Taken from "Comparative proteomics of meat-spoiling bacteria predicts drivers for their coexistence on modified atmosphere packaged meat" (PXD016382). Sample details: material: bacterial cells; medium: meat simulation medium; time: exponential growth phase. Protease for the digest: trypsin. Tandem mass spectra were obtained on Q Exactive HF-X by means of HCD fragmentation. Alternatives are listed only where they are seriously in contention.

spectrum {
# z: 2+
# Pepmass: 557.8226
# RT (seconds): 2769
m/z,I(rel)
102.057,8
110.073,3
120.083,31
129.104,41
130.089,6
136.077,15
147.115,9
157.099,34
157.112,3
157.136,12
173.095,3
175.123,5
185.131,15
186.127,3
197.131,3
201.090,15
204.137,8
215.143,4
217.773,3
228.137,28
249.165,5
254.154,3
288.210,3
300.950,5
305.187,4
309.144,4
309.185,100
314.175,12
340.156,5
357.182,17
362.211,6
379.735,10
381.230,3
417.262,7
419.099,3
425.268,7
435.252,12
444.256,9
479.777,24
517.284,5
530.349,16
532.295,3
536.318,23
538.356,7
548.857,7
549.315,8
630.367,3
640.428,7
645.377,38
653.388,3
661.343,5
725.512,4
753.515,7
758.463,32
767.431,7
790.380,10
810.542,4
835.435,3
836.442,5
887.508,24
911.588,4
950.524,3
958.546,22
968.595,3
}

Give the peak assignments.
| m/z | ion |
|---|---|
| 147.115 | y1 +K |
| 417.262 | y3 +NR |
| 530.349 | y4 +I |
| 645.377 | y5 +D |
| 758.463 | y6 +I |
| 379.735 | y6++ |
| 887.508 | y7 +E |
| 444.256 | y7++ |
| 958.546 | y8 +A |
| 479.777 | y8++ |
| 157.099 | b1 +(+43.01)-L |
| 228.137 | b2 +A |
| 357.182 | b3 +E |
| 130.089 | y1-NH3 |
| 435.252 | y7-H2O++ |
| 950.524 | b8-H2O |
| 129.104 | a1 |
| 549.315 | p-NH3++ |
| 173.095 | internal-AE-CO |
| 201.090 | internal-AE |
| 314.175 | internal-AEI |
| 102.057 | E immonium |

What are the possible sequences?
(+43.01)-LAEIDINRK (good)

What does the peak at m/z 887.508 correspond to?
The ion y7 accounts for m/z 887.508: the last 7 residues (EIDINRK), charge 1+.

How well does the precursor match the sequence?
The calculated m/z is 557.8144, so the error is +14.7 ppm.

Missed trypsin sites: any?
1, located after R8.